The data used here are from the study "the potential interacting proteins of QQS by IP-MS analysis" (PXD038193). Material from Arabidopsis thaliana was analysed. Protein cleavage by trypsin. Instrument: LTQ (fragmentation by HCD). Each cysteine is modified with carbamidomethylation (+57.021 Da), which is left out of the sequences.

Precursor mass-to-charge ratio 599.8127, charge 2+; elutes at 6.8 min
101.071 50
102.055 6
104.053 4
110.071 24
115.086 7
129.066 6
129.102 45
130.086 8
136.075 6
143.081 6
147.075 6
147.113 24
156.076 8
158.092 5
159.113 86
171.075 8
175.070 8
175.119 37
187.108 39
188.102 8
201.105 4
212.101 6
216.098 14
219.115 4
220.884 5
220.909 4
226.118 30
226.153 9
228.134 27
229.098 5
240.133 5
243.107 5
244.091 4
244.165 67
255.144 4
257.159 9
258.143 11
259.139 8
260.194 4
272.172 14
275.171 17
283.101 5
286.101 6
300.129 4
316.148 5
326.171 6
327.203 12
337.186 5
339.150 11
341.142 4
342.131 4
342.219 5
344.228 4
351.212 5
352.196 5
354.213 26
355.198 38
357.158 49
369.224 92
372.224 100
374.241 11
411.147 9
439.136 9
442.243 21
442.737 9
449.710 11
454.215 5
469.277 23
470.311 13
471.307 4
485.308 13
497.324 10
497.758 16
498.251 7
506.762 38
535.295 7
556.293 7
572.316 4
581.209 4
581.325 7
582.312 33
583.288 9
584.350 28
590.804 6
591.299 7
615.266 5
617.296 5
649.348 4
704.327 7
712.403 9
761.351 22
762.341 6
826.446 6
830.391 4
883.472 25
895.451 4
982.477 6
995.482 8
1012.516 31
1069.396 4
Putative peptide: SVEGNQSKPPR [99%]
Modified residues: none; Chemical formula: C49H83N17O18; Precursor mass error: +0.5 ppm; Matched intensity: 39%; Cleavages seen: 10 of 10; Observed mass: 1197.611 Da; Residues the ladder does not order: none
Peaks accounted for:
mz,ion
369.224,y3
159.113,a2
101.071,imm Q
187.108,b2
506.762,y9++
175.119,y1
1012.516,y9
584.350,y5
883.472,y8
442.243,y8++
497.758,y9-H2O++
272.172,y2
497.324,y4
712.403,y6
995.482,y9-NH3
556.293,y10++
591.299,precursor-NH3++
498.251,y9-NH3++
826.446,y7
102.055,imm E
590.804,precursor-H2O++
352.196,y3-NH3
316.148,b3
158.092,y1-NH3
351.212,y3-H2O
615.266,b6
255.144,y2-NH3
830.391,b8
300.129,internal GNQ